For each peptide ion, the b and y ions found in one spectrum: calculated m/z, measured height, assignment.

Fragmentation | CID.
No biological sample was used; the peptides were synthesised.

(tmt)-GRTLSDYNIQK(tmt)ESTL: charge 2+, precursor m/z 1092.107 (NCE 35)
443.293 2 b2
511.777 1 b7++
657.424 3 b4
689.370 3 b10++
720.383 14 y10++
744.457 2 b5
806.482 10 y5
820.441 1 y12++
859.484 100 b6
867.999 8 b11++
870.964 1 y13++
932.520 40 b12++
934.541 12 y6
976.036 12 b13++
1022.547 2 b7
1026.560 20 b14++
1047.625 11 y7
1136.590 9 b8
1161.668 5 y8
1249.674 9 b9
1324.731 74 y9
1377.732 5 b10
1526.790 2 y11
1639.874 4 y12
1740.922 4 y13

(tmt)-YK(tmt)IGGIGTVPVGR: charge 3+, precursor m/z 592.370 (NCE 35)
175.119 11 y1
331.209 5 y3
343.203 5 y7++
375.749 24 b2++
393.234 11 b1
428.262 26 y4
432.291 32 b3++
460.802 21 b4++
489.313 50 b5++
513.309 5 y11++
527.330 13 y5
545.855 24 b6++
574.366 58 b7++
624.889 92 b8++
628.378 13 y6
674.424 100 b9++
685.399 45 y7
691.938 34 y12++
750.491 3 b2
772.484 29 b11++
798.483 11 y8
800.995 32 b12++
855.505 13 y9
912.526 24 y10
1025.610 11 y11

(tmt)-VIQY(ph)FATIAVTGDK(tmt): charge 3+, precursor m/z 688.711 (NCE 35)
329.239 2 b1
374.724 6 y5++
376.276 43 y1
442.323 4 b2
466.784 4 y7++
491.303 40 y2
517.308 4 y8++
548.324 100 y3
570.381 8 b3
626.361 11 y10++
649.372 53 y4
748.440 19 y5
811.905 4 y12++
813.411 4 b4
819.477 15 y6
932.561 4 y7
960.479 4 b5
1031.516 4 b6
1132.564 6 b7
1245.648 6 b8

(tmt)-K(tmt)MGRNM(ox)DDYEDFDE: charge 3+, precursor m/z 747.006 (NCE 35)
263.087 17 y2
410.156 4 y3
466.299 4 b4++
523.321 8 b5++
525.183 4 y4
587.428 4 b1
654.225 54 y5
711.865 92 b8++
732.765 8 y11++
761.275 4 y12++
793.397 12 b9++
817.289 21 y6
857.918 42 b10++
915.432 100 b11++
932.316 8 y7
988.966 50 b12++
1046.479 58 b13++
1047.343 8 y8

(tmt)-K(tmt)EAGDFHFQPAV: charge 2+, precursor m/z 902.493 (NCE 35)
286.176 1 y3
414.235 1 y4
553.816 3 b6++
561.303 1 y5
587.428 2 b1
622.345 16 b7++
695.880 15 b8++
698.362 1 y6
716.471 3 b2
759.909 100 b9++
787.508 2 b3
808.435 3 b10++
843.954 10 b11++
844.529 7 b4
845.430 8 y7
959.556 25 b5
960.457 7 y8
1088.516 1 y10
1106.625 5 b6
1243.684 5 b7
1390.752 5 b8
1518.811 3 b9

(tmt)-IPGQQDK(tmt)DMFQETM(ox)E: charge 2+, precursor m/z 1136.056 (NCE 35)
343.254 22 b1
396.144 4 y3
497.328 1 b3
525.186 3 y4
613.369 4 b7++
625.387 5 b4
653.245 3 y5
670.882 34 b8++
702.323 4 y9++
736.403 9 b9++
753.446 5 b5
759.836 5 y10++
800.313 5 y6
809.937 17 b10++
823.866 1 y11++
868.473 54 b6
873.966 28 b11++
887.895 7 y12++
916.406 3 y13++
931.354 20 y7
938.487 71 b12++
964.932 59 y14++
989.011 100 b13++
1046.380 8 y8
1062.529 29 b14++
1225.730 9 b7
1340.757 51 b8
1403.638 34 y9
1471.798 8 b9
1518.665 4 y10
1618.866 9 b10
1646.724 1 y11
1746.925 3 b11
1875.968 3 b12
1928.857 39 y14

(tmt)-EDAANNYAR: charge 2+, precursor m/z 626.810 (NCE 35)
246.156 1 y2
359.213 13 b1
409.219 3 y3
474.240 84 b2
523.262 4 y4
545.277 18 b3
616.314 11 b4
637.305 4 y5
708.342 10 y6
730.357 17 b5
779.379 100 y7
844.400 34 b6
894.406 24 y8
1007.463 17 b7
1078.500 21 b8

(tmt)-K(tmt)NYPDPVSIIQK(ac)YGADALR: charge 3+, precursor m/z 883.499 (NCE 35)
359.240 4 y3
432.771 5 b3++
474.267 2 y4
532.280 2 y9++
538.811 100 b5++
587.428 3 b1
588.822 3 y10++
602.326 10 y6
636.871 6 b7++
680.387 3 b8++
701.471 2 b2
736.929 14 b9++
765.389 8 y7
793.471 11 b10++
857.501 12 b11++
864.534 6 b3
935.495 8 y8
1024.085 3 b13++
1052.596 1 b14++
1063.553 9 y9
1076.614 4 b5
1145.628 5 b16++
1176.637 6 y10
1181.146 5 b17++
1272.735 2 b7
1289.721 1 y11
1376.753 2 y12
1572.874 27 y14

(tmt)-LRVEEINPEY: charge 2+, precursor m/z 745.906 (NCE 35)
408.177 16 y3
428.758 4 b5++
485.300 3 b6++
499.355 1 b2
522.219 3 y4
542.322 23 b7++
590.848 9 b8++
598.424 2 b3
655.369 100 b9++
727.466 5 b4
856.509 8 b5
969.593 12 b6
1083.636 48 b7

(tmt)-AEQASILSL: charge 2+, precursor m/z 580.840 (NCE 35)
219.134 43 y2
332.218 32 y3
445.302 7 y4
532.334 11 y5
558.308 39 b3
603.371 4 y6
629.346 7 b4
716.378 14 b5
731.430 4 y7
829.462 100 b6
942.546 96 b7

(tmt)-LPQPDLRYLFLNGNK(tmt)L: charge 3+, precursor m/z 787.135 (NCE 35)
343.254 22 b1
489.360 2 y2
525.319 2 b7++
568.366 7 b3
603.403 2 y3
655.887 1 y9++
660.424 6 y4
663.393 1 b9++
665.418 1 b4
733.938 13 y10++
736.927 5 b10++
774.467 8 y5
780.445 14 b5
790.480 9 y11++
847.993 1 y12++
850.490 1 b12++
887.551 8 y6
896.520 9 y13++
960.549 2 y14++
1009.075 100 y15++
1034.620 6 y7
1147.704 2 y8
1310.767 3 y9

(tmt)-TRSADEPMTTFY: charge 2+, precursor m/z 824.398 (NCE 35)
329.150 5 y2
331.218 1 b1
430.197 1 y3
445.232 7 b6++
487.319 2 b2
493.759 2 b7++
531.245 6 y4
559.279 9 b8++
574.351 2 b3
609.803 16 b9++
645.388 2 b4
659.293 1 y11++
660.327 30 b10++
662.285 7 y5
733.861 100 b11++
759.338 16 y6
760.415 65 b5
888.381 7 y7
889.458 29 b6
1074.445 1 y9
1117.551 8 b8
1218.599 5 b9
1319.646 5 b10

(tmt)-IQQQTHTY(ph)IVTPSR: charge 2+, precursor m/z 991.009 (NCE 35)
343.254 12 b1
359.204 32 y3
458.220 3 y7++
460.251 23 y4
471.313 23 b2
533.796 18 b7++
559.320 20 y5
577.274 3 y9++
599.371 20 b3
627.798 4 y10++
655.311 12 b8++
672.404 20 y6
691.827 6 y11++
711.853 6 b9++
727.430 25 b4
755.856 4 y12++
761.387 13 b10++
811.911 20 b11++
819.885 4 y13++
828.478 23 b5
860.437 15 b12++
903.953 18 b13++
915.434 24 y7
965.537 43 b6
1016.481 15 y8
1066.584 15 b7
1153.540 29 y9
1254.588 27 y10
1309.614 8 b8
1382.646 2 y11
1422.698 19 b9
1510.705 100 y12
1521.766 21 b10
1622.814 16 b11
1638.764 1 y13
1806.899 6 b13

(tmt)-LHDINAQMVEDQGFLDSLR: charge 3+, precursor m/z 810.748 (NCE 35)
288.203 3 y2
298.174 2 b3++
343.254 1 b1
375.235 19 y3
375.711 6 y6++
411.737 10 b5++
447.256 12 b6++
468.251 1 y8++
480.313 3 b2
490.262 28 y4
511.285 56 b7++
576.805 100 b8++
590.286 2 y10++
595.340 10 b3
603.346 31 y5
626.339 51 b9++
639.820 4 y11++
690.861 55 b10++
705.340 6 y12++
708.424 9 b4
748.374 45 b11++
750.414 18 y6
769.369 5 y13++
807.436 2 y7
822.467 6 b5
840.914 31 b13++
861.909 2 y15++
893.504 11 b6
914.448 48 b14++
918.451 7 y16++
935.495 15 y8
970.991 61 b15++
1021.563 12 b7
1028.504 37 b16++
1050.521 28 y9
1072.020 5 b17++
1128.562 18 b18++
1152.603 9 b8
1179.564 46 y10
1251.672 5 b9
1278.632 21 y11
1380.714 1 b10
1409.673 7 y12
1495.741 1 b11
1537.732 1 y13